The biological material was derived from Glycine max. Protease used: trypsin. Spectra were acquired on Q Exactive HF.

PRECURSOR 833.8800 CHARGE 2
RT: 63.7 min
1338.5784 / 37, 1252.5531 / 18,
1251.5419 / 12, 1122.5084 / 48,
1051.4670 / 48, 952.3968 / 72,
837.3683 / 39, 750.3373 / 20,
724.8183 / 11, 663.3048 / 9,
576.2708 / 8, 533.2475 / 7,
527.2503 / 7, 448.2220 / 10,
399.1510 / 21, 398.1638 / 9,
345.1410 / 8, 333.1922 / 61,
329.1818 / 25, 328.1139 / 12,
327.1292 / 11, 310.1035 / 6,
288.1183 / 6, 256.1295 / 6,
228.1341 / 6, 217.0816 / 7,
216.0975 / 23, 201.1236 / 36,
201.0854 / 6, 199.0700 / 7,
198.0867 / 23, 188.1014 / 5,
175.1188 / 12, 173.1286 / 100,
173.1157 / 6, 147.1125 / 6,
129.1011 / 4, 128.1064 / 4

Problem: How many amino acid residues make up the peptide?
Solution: It has 15 residues.

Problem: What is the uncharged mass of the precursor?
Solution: Neutral mass = 2 × (m/z − 1.00728) = 1665.745 Da.

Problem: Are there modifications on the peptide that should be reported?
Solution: No reportable modification.

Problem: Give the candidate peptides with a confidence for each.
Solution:
  TVQSEAVDSSSQDWK (0.99)

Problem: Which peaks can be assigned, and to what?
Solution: 129.1011 = y1-H2O, 147.1125 = y1, 173.1286 = a2, 188.1014 = int(QS-CO), 198.0867 = int(QS-H2O), 199.0700 = int(SE-H2O), 201.0854 = int(EA), 201.1236 = b2, 216.0975 = int(QS), 217.0816 = int(SE), 228.1341 = int(VQ), 288.1183 = int(SEA), 327.1292 = int(QSE-H2O), 329.1818 = b3, 333.1922 = y2, 345.1410 = int(QSE), 448.2220 = y3, 527.2503 = b5-H2O, 576.2708 = y4, 663.3048 = y5, 724.8183 = y13-H2O++, 750.3373 = y6, 837.3683 = y7, 952.3968 = y8, 1051.4670 = y9, 1122.5084 = y10, 1251.5419 = y11, 1252.5531 = y11 isotope, 1338.5784 = y12